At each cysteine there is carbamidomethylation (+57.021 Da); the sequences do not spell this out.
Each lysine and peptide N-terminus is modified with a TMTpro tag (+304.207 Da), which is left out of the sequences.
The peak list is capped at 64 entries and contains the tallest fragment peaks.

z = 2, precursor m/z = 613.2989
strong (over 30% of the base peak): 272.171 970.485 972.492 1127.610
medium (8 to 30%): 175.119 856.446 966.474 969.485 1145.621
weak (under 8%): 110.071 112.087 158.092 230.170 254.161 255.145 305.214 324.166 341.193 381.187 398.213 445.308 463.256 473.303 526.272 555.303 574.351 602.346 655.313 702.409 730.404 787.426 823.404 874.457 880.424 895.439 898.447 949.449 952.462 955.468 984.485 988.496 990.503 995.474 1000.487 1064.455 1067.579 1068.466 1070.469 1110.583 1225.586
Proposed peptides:
1. PAEQGS(ph)PR (0.99)
Elemental formula: C42[13C]7H82N13[15N]2O19P
Monoisotopic mass: 1224.5825 Da
Error: +0.6 ppm
Cleavages seen: 6 of 7
Residues whose order the peaks leave open: P1-A2
Marked peaks: 175.119 y1; 272.171 y2; 473.303 b2; 602.346 b3; 730.404 b4; 787.426 b5; 158.092 y1-NH3; 254.161 y2-H2O; 255.145 y2-NH3; 341.193 y3-H3PO4; 398.213 y4-H3PO4; 526.272 y5-H3PO4; 655.313 y6-H3PO4; 856.446 b6-H3PO4; 445.308 a2; 574.351 a3; 702.409 a4; 1225.586 prec; 112.087 immonium R-NH3; 305.214 tag ion

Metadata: The sample analysed here came from Rattus norvegicus. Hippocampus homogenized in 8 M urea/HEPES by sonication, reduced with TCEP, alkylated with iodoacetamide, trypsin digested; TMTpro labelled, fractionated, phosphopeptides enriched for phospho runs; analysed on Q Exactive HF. The sample: material: hippocampus; time: young adult (8 weeks old at start); extract: phosphopeptide enrichment; tmt mix: ethanol gavage and water gavage rats; fraction: 3. The peptides come from proteins digested with trypsin. Acquisition instrument: Q Exactive HF.